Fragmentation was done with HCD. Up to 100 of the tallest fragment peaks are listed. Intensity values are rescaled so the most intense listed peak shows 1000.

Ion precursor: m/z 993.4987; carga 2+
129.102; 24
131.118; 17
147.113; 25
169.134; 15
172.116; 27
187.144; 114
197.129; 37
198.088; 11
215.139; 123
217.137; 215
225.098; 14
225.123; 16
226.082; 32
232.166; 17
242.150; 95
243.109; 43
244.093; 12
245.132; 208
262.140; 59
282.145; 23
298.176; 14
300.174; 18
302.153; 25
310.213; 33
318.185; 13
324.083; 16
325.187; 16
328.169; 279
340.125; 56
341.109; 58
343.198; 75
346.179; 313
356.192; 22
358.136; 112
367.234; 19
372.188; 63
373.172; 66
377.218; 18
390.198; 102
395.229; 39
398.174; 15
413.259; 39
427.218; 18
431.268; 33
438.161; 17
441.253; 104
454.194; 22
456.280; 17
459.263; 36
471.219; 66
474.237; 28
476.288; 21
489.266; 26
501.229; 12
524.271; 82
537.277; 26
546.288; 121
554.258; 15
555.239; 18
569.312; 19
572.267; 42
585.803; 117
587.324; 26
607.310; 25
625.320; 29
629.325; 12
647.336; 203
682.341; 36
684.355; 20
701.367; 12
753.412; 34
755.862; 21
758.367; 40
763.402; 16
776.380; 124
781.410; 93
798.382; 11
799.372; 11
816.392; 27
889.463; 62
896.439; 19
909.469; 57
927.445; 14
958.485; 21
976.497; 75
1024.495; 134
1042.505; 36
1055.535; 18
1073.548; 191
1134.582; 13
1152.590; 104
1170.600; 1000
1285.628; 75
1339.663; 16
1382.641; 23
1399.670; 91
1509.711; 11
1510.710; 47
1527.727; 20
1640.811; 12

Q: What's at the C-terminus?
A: K, that is, lysine.

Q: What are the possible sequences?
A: MLTLQNDPPSLETGVQDK (high, 99%)

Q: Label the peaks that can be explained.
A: 1170.600 -> y11; 346.179 -> b3; 328.169 -> b3-H2O; 217.137 -> a2; 245.132 -> b2; 647.336 -> y6; 1073.548 -> y10; 776.380 -> y7; 215.139 -> internal LT; 546.288 -> y5; 585.803 -> y11^2+; 187.144 -> internal LT-CO; 358.136 -> internal QND; 441.253 -> b4-H2O; 1152.590 -> y11-H2O; 390.198 -> y3; 242.150 -> internal LQ; 1399.670 -> y13; 524.271 -> internal PPSLE; 1285.628 -> y12; 976.497 -> y9; 343.198 -> internal TLQ; 373.172 -> y3-NH3; 471.219 -> internal LQND; 372.188 -> y3-H2O; 889.463 -> y8; 262.140 -> y2; 1510.710 -> y14-NH3; 243.109 -> internal QN; 758.367 -> y7-H2O; 395.229 -> internal PPSL; 197.129 -> internal LT-H2O; 459.263 -> b4; 431.268 -> a4; 625.320 -> internal PPSLET; 816.392 -> b7; 489.266 -> y4; 537.277 -> y10^2+; 587.324 -> b5; 147.113 -> y1; 129.102 -> y1-H2O; 1382.641 -> y13-NH3; 282.145 -> internal PPS; 356.192 -> internal LQN; 958.485 -> y9-H2O; 1527.727 -> y14; 569.312 -> b5-H2O; 1055.535 -> y10-H2O; 427.218 -> internal PSLE; 456.280 -> internal LTLQ; 325.187 -> internal TLQ-H2O; 1339.663 -> b12; 298.176 -> internal PSL; 318.185 -> a3; 701.367 -> b6; 629.325 -> y6-H2O; 1640.811 -> y15; 244.093 -> internal QD; 1509.711 -> y14-H2O; 798.382 -> b7-H2O; 799.372 -> b7-NH3

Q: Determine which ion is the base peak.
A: m/z 1170.600 is labelled y11, which refers to the last 11 residues (PPSLETGVQDK), charge 1+.

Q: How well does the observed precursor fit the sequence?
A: Calc. m/z 993.4961, error +2.7 ppm.

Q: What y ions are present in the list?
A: y1, y2, y3, y4, y5, y6, y7, y8, y9, y10, y11, y12, y13, y14 and y15.